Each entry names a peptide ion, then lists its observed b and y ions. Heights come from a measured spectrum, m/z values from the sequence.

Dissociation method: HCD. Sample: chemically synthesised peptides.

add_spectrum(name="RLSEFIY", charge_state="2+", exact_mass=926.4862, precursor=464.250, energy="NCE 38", mz_values=np.array([182.0812,270.1924,295.1652,357.2245,486.2671,633.3355,746.4196]), intensity_values=np.array([41,2,1,3,100,64,5]), assignment=["y1","b2","y2","b3","b4","b5","b6"])

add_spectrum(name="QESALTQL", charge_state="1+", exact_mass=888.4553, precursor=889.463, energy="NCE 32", mz_values=np.array([258.1085,260.1605,345.1405,361.2082,416.1776,474.2922,529.2617,630.3093,758.3679]), intensity_values=np.array([82,47,49,49,100,10,42,21,14]), assignment=["b2","y2","b3","y3","b4","y4","b5","b6","b7"])

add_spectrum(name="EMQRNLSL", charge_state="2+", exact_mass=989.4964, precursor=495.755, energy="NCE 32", mz_values=np.array([132.1019,219.1339,430.2082,545.2501,602.3621,659.2930,730.4206,772.3770,859.4091]), intensity_values=np.array([100,59,24,11,15,37,44,29,70]), assignment=["y1","y2","b7++","b4","y5","b5","y6","b6","b7"])

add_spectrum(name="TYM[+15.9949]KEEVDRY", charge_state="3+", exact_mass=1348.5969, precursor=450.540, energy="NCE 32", mz_values=np.array([182.0812,265.1183,338.1823,453.2092,469.7325,543.2502,552.2776,624.7819,681.3203,810.3629,938.4578]), intensity_values=np.array([66,12,41,59,20,51,54,22,76,100,61]), assignment=["y1","b2","y2","y3","y7++","y8++","y4","y9++","y5","y6","y7"])

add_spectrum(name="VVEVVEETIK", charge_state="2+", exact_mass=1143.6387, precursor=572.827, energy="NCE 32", mz_values=np.array([147.1128,199.1441,260.1969,328.1867,359.7027,361.2445,427.2551,490.2871,619.3297,718.3981,817.4666,946.5092,1045.5775]), intensity_values=np.array([13,52,11,27,4,11,5,12,25,41,41,100,12]), assignment=["y1","b2","y2","b3","y6++","y3","b4","y4","y5","y6","y7","y8","y9"])

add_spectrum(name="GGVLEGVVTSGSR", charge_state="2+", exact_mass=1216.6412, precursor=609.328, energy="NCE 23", mz_values=np.array([175.1190,214.1186,262.1510,319.1725,327.2027,406.2045,446.2302,456.2453,502.7722,507.2521,513.2667,552.3064,606.3206,612.3351,705.3890,711.4036,762.4105,812.4512,891.4531,899.4833,1004.5371]), intensity_values=np.array([2,46,2,11,32,19,2,36,34,44,10,4,77,28,17,13,100,5,61,2,13]), assignment=["y1","b3","y2","y3","b4","y4","y9++","b5","y10++","y5","b6","y11++","y6","b7","y7","b8","y8","b9","y9","b10","y10"])

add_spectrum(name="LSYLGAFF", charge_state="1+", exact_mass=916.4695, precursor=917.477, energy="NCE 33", mz_values=np.array([166.0863,201.1234,313.1547,364.1867,441.2133,477.2708,534.2922,554.2973,605.3293,752.3978]), intensity_values=np.array([23,37,100,94,11,20,17,14,31,9]), assignment=["y1","b2","y2","b3","y4","b4","b5","y5","b6","b7"])

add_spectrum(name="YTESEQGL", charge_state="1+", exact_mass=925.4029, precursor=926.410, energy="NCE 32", mz_values=np.array([132.1019,189.1234,265.1183,317.1819,394.1609,481.1929,610.2355,738.2941,795.3156]), intensity_values=np.array([59,20,100,70,46,39,43,19,14]), assignment=["y1","y2","b2","y3","b3","b4","b5","b6","b7"])

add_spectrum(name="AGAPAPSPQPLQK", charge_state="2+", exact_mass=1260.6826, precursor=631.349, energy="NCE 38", mz_values=np.array([129.0659,147.1128,200.1030,275.1714,297.1557,355.7134,368.1928,388.2554,399.2294,447.7558,483.2744,485.3082,531.8007,613.3668,710.4196,797.4516,894.5043,965.5414,1062.5942]), intensity_values=np.array([15,7,9,11,24,29,9,4,4,23,2,100,2,3,80,24,69,13,7]), assignment=["b2","y1","b3","y2","b4","y6++","b5","y3","y7++","y8++","y9++","y4","y10++","y5","y6","y7","y8","y9","y10"])

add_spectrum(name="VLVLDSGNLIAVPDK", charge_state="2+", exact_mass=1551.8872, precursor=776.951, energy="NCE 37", mz_values=np.array([147.1128,213.1598,262.1397,312.2282,359.1925,458.2609,529.2980,642.3821,755.4662,798.4356,911.5197,926.5306,1013.5626,1128.5895,1241.6736]), intensity_values=np.array([10,100,15,18,83,13,10,4,1,1,2,2,3,5,3]), assignment=["y1","b2","y2","b3","y3","y4","y5","y6","y7","b8","b9","y9","y10","y11","y12"])